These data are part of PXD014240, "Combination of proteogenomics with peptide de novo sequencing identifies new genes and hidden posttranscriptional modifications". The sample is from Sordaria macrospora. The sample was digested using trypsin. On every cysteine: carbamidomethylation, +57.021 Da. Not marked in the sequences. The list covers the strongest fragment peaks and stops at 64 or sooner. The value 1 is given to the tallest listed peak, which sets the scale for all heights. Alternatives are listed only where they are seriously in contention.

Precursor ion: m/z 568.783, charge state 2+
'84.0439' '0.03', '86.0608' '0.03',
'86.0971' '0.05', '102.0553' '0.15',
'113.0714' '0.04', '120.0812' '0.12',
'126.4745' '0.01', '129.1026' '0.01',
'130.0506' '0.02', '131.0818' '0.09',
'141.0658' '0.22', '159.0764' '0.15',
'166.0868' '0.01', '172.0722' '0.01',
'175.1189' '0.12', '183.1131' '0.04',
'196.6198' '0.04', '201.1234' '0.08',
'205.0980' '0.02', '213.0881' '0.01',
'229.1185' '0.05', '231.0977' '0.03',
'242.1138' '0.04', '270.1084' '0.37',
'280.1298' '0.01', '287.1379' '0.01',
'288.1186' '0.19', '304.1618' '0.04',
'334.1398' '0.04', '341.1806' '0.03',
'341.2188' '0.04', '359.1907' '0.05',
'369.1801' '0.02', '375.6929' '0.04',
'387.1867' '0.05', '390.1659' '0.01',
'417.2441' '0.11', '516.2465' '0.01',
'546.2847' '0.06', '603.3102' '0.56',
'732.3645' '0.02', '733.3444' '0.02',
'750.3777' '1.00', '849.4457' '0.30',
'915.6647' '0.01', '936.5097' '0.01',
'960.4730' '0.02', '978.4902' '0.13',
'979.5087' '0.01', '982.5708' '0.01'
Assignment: GTEVFGEIER
Estimated probability: 0.99
Mods: none; Chemical formula: C49H77N13O18; Calculated monoisotopic mass: 1135.5510 Da; Bond coverage: 8 of 9; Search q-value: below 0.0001; Source protein: Dihydroorotate dehydrogenase (fumarate) (SMACR_05569, A0A8S8ZEF4); Observed mass: 1135.551 Da; Order not shown by the fragments: G1-T2
Annotation: 84.0439 -> E-H2O immonium | 86.0971 -> L/I immonium | 102.0553 -> E immonium | 120.0812 -> F immonium | 131.0818 -> a2 | 141.0658 -> b2-H2O | 159.0764 -> b2 | 175.1189 -> y1 | 201.1234 -> internal-EV-CO | 205.0980 -> internal-FG | 213.0881 -> internal-TE-H2O | 229.1185 -> internal-EV | 231.0977 -> internal-TE | 270.1084 -> b3-H2O | 287.1379 -> y2-NH3 | 288.1186 -> b3 | 304.1618 -> y2 | 334.1398 -> internal-FGE | 359.1907 -> a4 | 369.1801 -> b4-H2O | 375.6929 -> y6^2+ | 387.1867 -> b4 | 417.2441 -> y3 | 516.2465 -> b5-H2O | 546.2847 -> y4 | 603.3102 -> y5 | 732.3645 -> y6-H2O | 733.3444 -> y6-NH3 | 750.3777 -> y6 | 849.4457 -> y7 | 960.4730 -> y8-H2O | 978.4902 -> y8